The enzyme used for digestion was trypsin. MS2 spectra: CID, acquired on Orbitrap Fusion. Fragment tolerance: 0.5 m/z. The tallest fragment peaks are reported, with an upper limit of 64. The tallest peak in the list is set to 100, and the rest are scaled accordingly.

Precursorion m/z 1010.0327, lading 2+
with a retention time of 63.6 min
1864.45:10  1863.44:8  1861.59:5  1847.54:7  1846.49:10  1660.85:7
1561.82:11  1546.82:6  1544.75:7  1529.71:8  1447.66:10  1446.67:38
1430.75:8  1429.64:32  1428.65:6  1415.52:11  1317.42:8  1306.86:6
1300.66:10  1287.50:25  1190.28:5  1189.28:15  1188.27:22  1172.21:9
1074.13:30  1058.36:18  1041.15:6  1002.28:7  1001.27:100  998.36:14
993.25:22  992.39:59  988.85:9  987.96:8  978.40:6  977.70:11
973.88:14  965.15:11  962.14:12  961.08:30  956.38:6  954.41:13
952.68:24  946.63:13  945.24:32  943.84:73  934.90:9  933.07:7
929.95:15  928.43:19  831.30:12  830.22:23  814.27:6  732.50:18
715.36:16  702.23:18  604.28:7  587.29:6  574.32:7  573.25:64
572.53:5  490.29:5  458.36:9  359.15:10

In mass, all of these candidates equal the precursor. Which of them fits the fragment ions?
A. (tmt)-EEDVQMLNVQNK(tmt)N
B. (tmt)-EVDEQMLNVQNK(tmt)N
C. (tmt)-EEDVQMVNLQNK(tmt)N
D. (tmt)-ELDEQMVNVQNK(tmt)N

B = (tmt)-EVDEQMLNVQNK(tmt)N.

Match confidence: 99%
Fragment assignments:
- 1001.27: prec-H2O²⁺
- 943.84: b12²⁺
- 573.25: b3
- 1446.67: y10
- 945.24: y6
- 961.08: b6
- 1074.13: b7
- 1287.50: b9
- 830.22: b5
- 1188.27: b8
- 928.43: y6-NH3
- 1058.36: y7
- 702.23: b4
- 732.50: y4
- 962.14: b6 13C
- 1561.82: y11
- 1415.52: b10
- 359.15: b1
- 1447.66: y10 13C
- 458.36: b2
- 1317.42: y9
- 1529.71: b11
- 574.32: b3 13C
- 604.28: y3
- 1660.85: y12
- 814.27: y5-NH3
- 1428.65: y10-H2O
- 587.29: y3-NH3
- 490.29: y2